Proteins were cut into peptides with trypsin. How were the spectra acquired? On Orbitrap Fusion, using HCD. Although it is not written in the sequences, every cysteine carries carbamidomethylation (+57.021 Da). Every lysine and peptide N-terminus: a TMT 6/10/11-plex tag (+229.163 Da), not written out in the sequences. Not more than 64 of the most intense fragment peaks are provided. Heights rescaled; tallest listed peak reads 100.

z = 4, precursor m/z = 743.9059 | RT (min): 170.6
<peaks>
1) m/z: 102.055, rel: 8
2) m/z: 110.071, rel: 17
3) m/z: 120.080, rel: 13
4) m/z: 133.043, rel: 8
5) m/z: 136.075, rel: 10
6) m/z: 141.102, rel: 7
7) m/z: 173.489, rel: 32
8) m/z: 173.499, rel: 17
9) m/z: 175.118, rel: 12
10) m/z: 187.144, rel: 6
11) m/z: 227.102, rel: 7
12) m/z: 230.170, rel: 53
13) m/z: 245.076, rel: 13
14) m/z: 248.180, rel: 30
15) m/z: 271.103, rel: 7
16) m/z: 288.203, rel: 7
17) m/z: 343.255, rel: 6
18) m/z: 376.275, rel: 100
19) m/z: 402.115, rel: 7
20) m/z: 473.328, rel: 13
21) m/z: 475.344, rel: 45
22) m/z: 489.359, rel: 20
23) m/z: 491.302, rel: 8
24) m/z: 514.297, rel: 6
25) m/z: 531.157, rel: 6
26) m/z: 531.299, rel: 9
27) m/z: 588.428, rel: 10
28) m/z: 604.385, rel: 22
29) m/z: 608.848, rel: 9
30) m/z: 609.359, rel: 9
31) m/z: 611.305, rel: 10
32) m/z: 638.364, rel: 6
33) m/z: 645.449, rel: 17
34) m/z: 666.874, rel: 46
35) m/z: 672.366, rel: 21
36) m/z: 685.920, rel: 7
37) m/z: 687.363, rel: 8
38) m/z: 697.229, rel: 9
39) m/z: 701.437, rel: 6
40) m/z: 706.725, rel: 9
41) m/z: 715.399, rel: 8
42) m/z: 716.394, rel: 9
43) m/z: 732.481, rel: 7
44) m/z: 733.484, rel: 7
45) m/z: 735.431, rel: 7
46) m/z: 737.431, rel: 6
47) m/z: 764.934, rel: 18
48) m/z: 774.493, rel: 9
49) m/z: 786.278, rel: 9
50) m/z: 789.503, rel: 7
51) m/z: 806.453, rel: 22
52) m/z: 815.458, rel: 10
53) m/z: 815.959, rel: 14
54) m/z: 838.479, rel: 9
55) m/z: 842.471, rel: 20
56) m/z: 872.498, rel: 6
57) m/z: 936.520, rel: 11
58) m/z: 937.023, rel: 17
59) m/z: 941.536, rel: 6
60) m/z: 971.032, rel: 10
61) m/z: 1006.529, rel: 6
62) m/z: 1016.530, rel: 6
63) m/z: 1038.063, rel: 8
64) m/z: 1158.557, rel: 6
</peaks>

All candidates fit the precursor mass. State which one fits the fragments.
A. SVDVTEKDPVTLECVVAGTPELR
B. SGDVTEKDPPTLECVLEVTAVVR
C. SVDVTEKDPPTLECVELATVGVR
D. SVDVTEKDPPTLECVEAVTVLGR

Answer A: SVDVTEKDPVTLECVVAGTPELR.

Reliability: confident
Ions assigned:
  102.06 imm E
  133.04 imm C(cam)
  175.12 y1
  230.17 tag ion
  288.20 y2
  514.30 y4
  531.30 b3
  609.36 b7++
  666.87 b8++
  672.37 y6
  715.40 b9++
  764.93 b10++
  806.45 b11-H2O++
  815.46 b11++
  815.96 b11++ iso1
  842.47 y8
  936.52 b13++
  937.02 b13++ iso1
  941.54 y9
  1016.53 b14++